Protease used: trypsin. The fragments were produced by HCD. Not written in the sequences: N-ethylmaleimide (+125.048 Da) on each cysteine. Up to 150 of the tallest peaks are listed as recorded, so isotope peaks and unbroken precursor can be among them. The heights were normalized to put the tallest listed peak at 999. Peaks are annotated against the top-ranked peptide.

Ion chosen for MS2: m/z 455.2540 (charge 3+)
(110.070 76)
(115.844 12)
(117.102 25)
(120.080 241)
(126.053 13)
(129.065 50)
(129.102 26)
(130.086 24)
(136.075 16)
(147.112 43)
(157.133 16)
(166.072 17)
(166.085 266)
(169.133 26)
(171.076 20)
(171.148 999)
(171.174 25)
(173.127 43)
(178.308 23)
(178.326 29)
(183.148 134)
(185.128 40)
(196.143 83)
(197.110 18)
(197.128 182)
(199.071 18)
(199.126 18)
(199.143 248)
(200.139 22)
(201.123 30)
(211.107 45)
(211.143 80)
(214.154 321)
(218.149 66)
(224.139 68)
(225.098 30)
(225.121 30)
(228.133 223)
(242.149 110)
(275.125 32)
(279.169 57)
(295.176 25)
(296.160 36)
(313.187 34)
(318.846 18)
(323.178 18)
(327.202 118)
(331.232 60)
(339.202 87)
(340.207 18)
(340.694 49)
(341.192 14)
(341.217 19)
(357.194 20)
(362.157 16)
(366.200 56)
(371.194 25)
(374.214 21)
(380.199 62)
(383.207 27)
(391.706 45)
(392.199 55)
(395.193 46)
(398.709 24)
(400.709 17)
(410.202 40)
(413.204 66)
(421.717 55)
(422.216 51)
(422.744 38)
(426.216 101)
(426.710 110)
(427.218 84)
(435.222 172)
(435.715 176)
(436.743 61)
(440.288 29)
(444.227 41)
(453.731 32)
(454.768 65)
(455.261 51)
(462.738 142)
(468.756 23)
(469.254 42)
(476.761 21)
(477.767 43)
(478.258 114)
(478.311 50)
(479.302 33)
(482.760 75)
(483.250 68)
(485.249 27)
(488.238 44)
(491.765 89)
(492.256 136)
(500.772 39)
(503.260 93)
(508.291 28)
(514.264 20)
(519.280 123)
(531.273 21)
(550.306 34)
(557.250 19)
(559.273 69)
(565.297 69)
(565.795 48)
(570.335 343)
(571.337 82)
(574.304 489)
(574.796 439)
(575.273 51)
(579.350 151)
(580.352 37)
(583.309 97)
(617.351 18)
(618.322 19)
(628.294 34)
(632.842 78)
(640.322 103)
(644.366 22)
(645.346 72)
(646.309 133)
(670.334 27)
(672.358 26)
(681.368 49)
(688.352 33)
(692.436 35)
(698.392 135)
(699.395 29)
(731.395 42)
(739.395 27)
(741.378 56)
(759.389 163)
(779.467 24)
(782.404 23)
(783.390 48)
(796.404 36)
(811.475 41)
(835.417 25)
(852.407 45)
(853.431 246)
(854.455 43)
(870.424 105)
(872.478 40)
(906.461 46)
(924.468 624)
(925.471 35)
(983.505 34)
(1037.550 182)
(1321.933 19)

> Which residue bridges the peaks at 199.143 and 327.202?
Observed 128.059, residue mass 128.059, matched to glutamine (Q).

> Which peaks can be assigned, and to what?
110.070: immonium H; 120.080: immonium F; 129.065: int(AG); 157.133: int(IA-28); 166.085: y1; 171.148: a2; 173.127: int(SL-28); 185.128: int(IA); 199.143: b2; 200.139: int(VQ-28); 201.123: int(SL); 214.154: int(QI-28); 225.098: int(HS); 228.133: int(VQ); 242.149: int(QI); 275.125: int(HH); 279.169: y2; 313.187: int(QIA); 327.202: b3; 341.217: int(VQI); 362.157: int(HHS); 366.200: y3; 398.709: y7^2+; 422.744: b9-17^2+; 440.288: b4; 462.738: y9^2+; 485.249: y4-18; 503.260: y4; 519.280: y10^2+; 574.304: y11-18^2+; 574.796: y11-17^2+; 583.309: y11^2+; 632.842: y12^2+; 640.322: y5; 739.395: y6; 796.404: y7; 835.417: y8-18; 853.431: y8; 906.461: y9-18; 924.468: y9; 925.471: y9 M+1; 1037.550: y10

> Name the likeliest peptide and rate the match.
VVQIAGGVHHSLF (confidence 0.99)

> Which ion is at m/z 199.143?
Ion b2 is the peak at m/z 199.143: the first 2 residues (VV), charge 1+.

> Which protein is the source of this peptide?
BY PROTMAP: gi|472585495|gb|EMS23049.1| regulator of chromosome condensation [Rhodosporidium toruloides NP11] gi|647399391|emb|CDR44129.1| RHTO0S09e00232g1_1 [Rhodosporidium toruloides] (FGENESH: predicted gene_11.330, A0A0K3CM03, Rhodotorula toruloides), residues 440 to 452 (not unique: other genes encoding it, 1).

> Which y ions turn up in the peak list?
y1, y2, y3, y4, y5, y6, y7, y8, y9, y10, y11 and y12.

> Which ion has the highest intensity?
That peak, m/z 171.148, is a2: the first 2 residues (VV), charge 1+, minus CO.